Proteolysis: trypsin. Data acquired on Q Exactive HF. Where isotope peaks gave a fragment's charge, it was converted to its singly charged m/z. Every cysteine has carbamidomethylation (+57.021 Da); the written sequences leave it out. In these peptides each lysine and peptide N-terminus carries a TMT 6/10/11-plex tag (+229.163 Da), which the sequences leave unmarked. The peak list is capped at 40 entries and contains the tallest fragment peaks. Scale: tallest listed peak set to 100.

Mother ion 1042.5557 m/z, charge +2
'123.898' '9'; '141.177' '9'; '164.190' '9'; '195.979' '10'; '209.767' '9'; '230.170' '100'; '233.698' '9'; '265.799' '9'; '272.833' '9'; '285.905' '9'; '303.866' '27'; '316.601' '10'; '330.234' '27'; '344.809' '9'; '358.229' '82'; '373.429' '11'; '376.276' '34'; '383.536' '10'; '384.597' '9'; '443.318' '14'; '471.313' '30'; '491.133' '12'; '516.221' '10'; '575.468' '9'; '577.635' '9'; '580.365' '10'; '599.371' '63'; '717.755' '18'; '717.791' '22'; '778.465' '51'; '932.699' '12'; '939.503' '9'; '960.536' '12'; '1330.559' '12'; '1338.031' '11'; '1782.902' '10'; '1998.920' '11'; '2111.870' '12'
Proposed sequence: QIQFVDWCPTGFK
Estimated confidence: near certain, 99%
Modified residues: only the fixed ones | Calculated mass: 2083.0967 Da | Observed mass: 2083.097 Da | Residues the ladder does not order: F4-D6, W7-C8, P9-T10, G11-F12
Fragment assignments:
'123.898' '9' [n/a]; '141.177' '9' [n/a]; '164.190' '9' [n/a]; '195.979' '10' [n/a]; '209.767' '9' [n/a]; '230.170' '100' [intact tag]; '233.698' '9' [n/a]; '265.799' '9' [n/a]; '272.833' '9' [n/a]; '285.905' '9' [n/a]; '303.866' '27' [n/a]; '316.601' '10' [n/a]; '330.234' '27' [a1]; '344.809' '9' [n/a]; '358.229' '82' [b1]; '373.429' '11' [n/a]; '376.276' '34' [y1]; '383.536' '10' [n/a]; '384.597' '9' [n/a]; '443.318' '14' [a2]; '471.313' '30' [b2]; '491.133' '12' [n/a]; '516.221' '10' [n/a]; '575.468' '9' [n/a]; '577.635' '9' [n/a]; '580.365' '10' [y3]; '599.371' '63' [b3]; '717.755' '18' [n/a]; '717.791' '22' [n/a]; '778.465' '51' [y5]; '932.699' '12' [n/a]; '939.503' '9' [n/a]; '960.536' '12' [b6]; '1330.559' '12' [n/a]; '1338.031' '11' [n/a]; '1782.902' '10' [n/a]; '1998.920' '11' [n/a]; '2111.870' '12' [n/a]